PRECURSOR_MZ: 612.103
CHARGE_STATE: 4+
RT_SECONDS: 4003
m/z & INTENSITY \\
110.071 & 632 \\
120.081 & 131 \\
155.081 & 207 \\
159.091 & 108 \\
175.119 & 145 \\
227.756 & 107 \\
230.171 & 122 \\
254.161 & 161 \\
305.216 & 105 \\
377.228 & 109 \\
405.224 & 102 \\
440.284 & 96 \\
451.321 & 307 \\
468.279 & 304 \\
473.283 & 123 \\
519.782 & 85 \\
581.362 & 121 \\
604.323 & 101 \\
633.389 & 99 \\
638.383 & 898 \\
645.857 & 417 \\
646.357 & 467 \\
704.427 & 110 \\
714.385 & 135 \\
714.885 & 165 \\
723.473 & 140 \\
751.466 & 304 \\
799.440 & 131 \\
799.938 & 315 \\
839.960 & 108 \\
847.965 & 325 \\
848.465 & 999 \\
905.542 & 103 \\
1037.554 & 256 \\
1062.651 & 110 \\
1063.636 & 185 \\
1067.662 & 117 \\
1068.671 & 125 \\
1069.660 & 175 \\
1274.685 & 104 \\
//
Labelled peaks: 175.12 (y1 +R), 473.28 (y4 +ALN), 604.32 (y5 +M), 1037.55 (y10), 645.86 (y12++ +PR), 714.39 (y13++ +H), 799.44 (y15++ +GL), 847.97 (y16++ +P), 468.28 (b1 +[TMTpro]-Y), 581.36 (b2 +L), 638.38 (b3 +G), 751.47 (b4 +L), 905.54 (b6 +PG), 440.28 (a1), 723.47 (a4), 155.08 (internal PG), 254.16 (internal PR), 405.22 (internal PGLH), 110.07 (Imm-H), 305.22 (intact tag), 646.36 (y12++ iso1), 714.89 (y13++ iso1)
Interpretation: [TMTpro]-YLGLPGLHPRPPPAAMALNR
Estimated confidence: 0.99
Formula: C106[13C]7H182N30[15N]2O26S
Bond coverage: 12 of 19
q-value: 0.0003
Protein match: APC membrane recruitment protein 1 (AMER1, Q5JTC6)
Residues: 872-891
Taxon: Homo sapiens
Precursor neutral mass: 2444.383 Da
Order not shown by the fragments: P9-R10, P11-A15, A17-N19

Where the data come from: The sample was obtained from Homo sapiens. Recorded for this sample: material: cells. The digestion used trypsin. Method used for fragmentation: HCD.